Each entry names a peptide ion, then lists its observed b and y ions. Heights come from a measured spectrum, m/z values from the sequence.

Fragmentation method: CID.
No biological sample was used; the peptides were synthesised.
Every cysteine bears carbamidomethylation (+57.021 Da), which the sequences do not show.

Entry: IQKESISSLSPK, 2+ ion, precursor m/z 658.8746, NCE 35
242.150/19 [b(2)] 244.166/8 [y(2)]
331.198/12 [y(3)] 370.245/5 [b(3)]
444.282/2 [y(4)] 499.287/22 [b(4)]
531.314/9 [y(5)] 538.303/100 [y(10)^2]
585.822/3 [b(11)^2] 586.320/4 [b(5)]
602.333/16 [y(11)^2] 618.346/26 [y(6)]
699.404/7 [b(6)] 731.430/10 [y(7)]
786.436/4 [b(7)] 818.462/45 [y(8)]
873.468/2 [b(8)] 947.504/73 [y(9)]
986.552/10 [b(9)] 1073.584/15 [b(10)]
1075.599/83 [y(10)] 1170.636/1 [b(11)]

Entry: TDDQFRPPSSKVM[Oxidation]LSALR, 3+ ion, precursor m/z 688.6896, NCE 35
217.082/4 [b(2)] 280.182/1 [y(5)^2]
288.203/1 [y(2)] 332.109/8 [b(3)]
353.699/2 [y(6)^2] 359.240/6 [y(3)]
382.172/2 [b(6)^2] 403.234/8 [y(7)^2]
430.698/2 [b(7)^2] 446.272/16 [y(4)]
460.167/6 [b(4)] 467.281/9 [y(8)^2]
479.225/1 [b(8)^2] 510.797/4 [y(9)^2]
522.741/5 [b(9)^2] 554.313/2 [y(10)^2]
559.356/29 [y(5)] 566.257/10 [b(10)^2]
602.840/10 [y(11)^2] 607.236/10 [b(5)]
630.304/18 [b(11)^2] 651.366/44 [y(12)^2]
679.839/100 [b(12)^2] 706.392/31 [y(6)]
729.417/24 [y(13)^2] 753.356/8 [b(13)^2]
763.337/41 [b(6)] 802.951/18 [y(14)^2]
805.460/31 [y(7)] 809.898/6 [b(14)^2]
853.414/6 [b(15)^2] 860.390/5 [b(7)]
866.980/16 [y(15)^2] 888.933/5 [b(16)^2]
924.493/44 [y(16)^2] 933.555/10 [y(8)]
945.475/9 [b(17)^2] 957.442/2 [b(8)]
982.007/5 [y(17)^2] 1020.587/4 [y(9)]
1044.474/8 [b(9)] 1107.619/2 [y(10)]
1131.506/8 [b(10)] 1259.601/6 [b(11)]

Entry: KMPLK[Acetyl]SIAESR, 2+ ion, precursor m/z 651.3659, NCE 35
260.143/8 [b(2)] 262.151/14 [y(2)]
288.161/1 [y(5)^2] 357.195/2 [b(3)]
391.194/7 [y(3)] 416.730/3 [y(7)^2]
456.273/1 [b(8)^2] 462.231/7 [y(4)]
470.280/3 [b(4)] 473.272/3 [y(8)^2]
520.794/1 [b(9)^2] 521.798/100 [y(9)^2]
564.310/5 [b(10)^2] 575.315/12 [y(5)]
587.318/53 [y(10)^2] 640.385/5 [b(5)]
662.347/15 [y(6)] 727.417/2 [b(6)]
832.452/15 [y(7)] 840.501/2 [b(7)]
911.538/9 [b(8)] 945.536/8 [y(8)]
1040.581/14 [b(9)] 1042.589/81 [y(9)]
1127.613/2 [b(10)] 1173.630/18 [y(10)]

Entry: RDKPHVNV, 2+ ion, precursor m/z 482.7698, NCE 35
232.129/7 [y(2)] 234.632/5 [y(4)^2]
272.135/10 [b(2)] 317.675/11 [b(5)^2]
331.198/6 [y(3)] 367.209/100 [b(6)^2]
400.230/12 [b(3)] 424.230/43 [b(7)^2]
468.257/3 [y(4)] 565.309/10 [y(5)]
634.342/22 [b(5)] 693.404/5 [y(6)]
733.410/17 [b(6)] 808.431/1 [y(7)]

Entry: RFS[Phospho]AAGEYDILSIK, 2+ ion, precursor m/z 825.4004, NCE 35
260.197/11 [y(2)] 304.177/21 [b(2)]
347.229/21 [y(3)] 400.160/2 [b(7)^2]
426.247/2 [y(7)^2] 460.313/27 [y(4)]
471.175/1 [b(3)] 481.692/4 [b(8)^2]
490.769/7 [y(8)^2] 539.206/1 [b(9)^2]
542.212/4 [b(4)] 554.798/11 [y(10)^2]
573.397/100 [y(5)] 590.316/1 [y(11)^2]
595.748/5 [b(10)^2] 613.249/35 [b(5)]
652.290/6 [b(11)^2] 670.271/22 [b(6)]
688.424/15 [y(6)] 695.806/8 [b(12)^2]
752.348/3 [b(13)^2] 799.313/53 [b(7)]
851.487/25 [y(7)] 962.377/13 [b(8)]
980.530/40 [y(8)] 1037.551/47 [y(9)]
1077.404/69 [b(9)] 1108.589/35 [y(10)]
1179.626/54 [y(11)] 1190.488/16 [b(10)]
1303.572/27 [b(11)] 1346.624/19 [y(12)]
1390.604/3 [b(12)] 1493.692/1 [y(13)]
1503.688/4 [b(13)]

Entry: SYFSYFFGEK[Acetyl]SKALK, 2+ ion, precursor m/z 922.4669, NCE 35
331.234/10 [y(3)] 398.171/10 [b(3)]
459.329/6 [y(4)] 485.203/5 [b(4)]
525.303/4 [y(9)^2] 546.361/15 [y(5)]
598.837/8 [y(10)^2] 648.266/4 [b(5)]
649.790/1 [b(10)^2] 680.369/16 [y(11)^2]
693.306/1 [b(11)^2] 716.466/28 [y(6)]
723.885/41 [y(12)^2] 757.354/3 [b(12)^2]
792.872/3 [b(13)^2] 795.335/7 [b(6)]
797.419/92 [y(13)^2] 845.509/13 [y(7)]
849.414/4 [b(14)^2] 878.951/7 [y(14)^2]
902.531/100 [y(8)] 942.403/4 [b(7)]
999.425/1 [b(8)] 1049.599/93 [y(9)]
1128.467/4 [b(9)] 1196.667/89 [y(10)]
1298.573/6 [b(10)] 1359.731/21 [y(11)]
1385.605/4 [b(11)] 1446.763/19 [y(12)]
1513.700/5 [b(12)] 1584.737/14 [b(13)]
1593.831/5 [y(13)] 1697.821/17 [b(14)]

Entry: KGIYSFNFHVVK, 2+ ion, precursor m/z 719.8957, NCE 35
246.181/9 [y(2)] 299.208/5 [b(3)]
345.250/7 [y(3)] 372.214/2 [y(6)^2]
405.711/2 [b(7)^2] 445.748/3 [y(7)^2]
462.271/12 [b(4)] 482.309/8 [y(4)]
489.264/3 [y(8)^2] 547.775/96 [b(9)^2]
549.303/8 [b(5)] 570.795/7 [y(9)^2]
597.309/100 [b(10)^2] 627.338/6 [y(10)^2]
629.377/8 [y(5)] 646.843/74 [b(11)^2]
655.848/37 [y(11)^2] 696.372/14 [b(6)]
743.420/15 [y(6)] 810.414/4 [b(7)]
890.488/15 [y(7)] 957.483/17 [b(8)]
977.520/34 [y(8)] 1094.542/17 [b(9)]
1140.584/27 [y(9)] 1193.610/35 [b(10)]
1253.668/5 [y(10)] 1292.679/13 [b(11)]
1310.689/21 [y(11)]

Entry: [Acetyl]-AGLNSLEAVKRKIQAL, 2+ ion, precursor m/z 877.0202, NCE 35
284.160/8 [b(3)] 331.198/2 [y(3)]
398.203/5 [b(4)] 444.282/3 [y(4)]
485.235/21 [b(5)] 513.843/4 [y(9)^2]
572.377/9 [y(5)] 578.364/3 [y(10)^2]
591.336/2 [b(11)^2] 598.320/9 [b(6)]
634.906/4 [y(11)^2] 655.383/18 [b(12)^2]
678.422/13 [y(12)^2] 711.925/21 [b(13)^2]
727.362/16 [b(7)] 728.478/42 [y(6)]
735.444/16 [y(13)^2] 775.954/64 [b(14)^2]
791.986/5 [y(14)^2] 798.399/8 [b(8)]
811.473/100 [b(15)^2] 820.496/53 [y(15)^2]
856.573/37 [y(7)] 897.468/1 [b(9)]
955.641/23 [y(8)] 1025.563/4 [b(10)]
1026.678/46 [y(9)] 1155.721/38 [y(10)]
1181.664/12 [b(11)] 1268.805/11 [y(11)]
1309.759/15 [b(12)] 1355.837/9 [y(12)]
1422.843/19 [b(13)] 1469.880/9 [y(13)]

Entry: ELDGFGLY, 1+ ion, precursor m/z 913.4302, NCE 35
358.161/2 [b(3)] 415.182/3 [b(4)]
499.255/5 [y(4)] 556.277/6 [y(5)]
562.251/15 [b(5)] 619.272/18 [b(6)]
671.304/7 [y(6)] 732.356/100 [b(7)]
784.388/1 [y(7)]

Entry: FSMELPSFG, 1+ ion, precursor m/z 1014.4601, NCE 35
310.140/1 [y(3)] 407.193/100 [y(4)]
495.191/4 [b(4)] 520.277/12 [y(5)]
608.275/30 [b(5)] 649.319/2 [y(6)]
705.328/7 [b(6)] 780.360/6 [y(7)]
792.360/9 [b(7)] 939.428/97 [b(8)]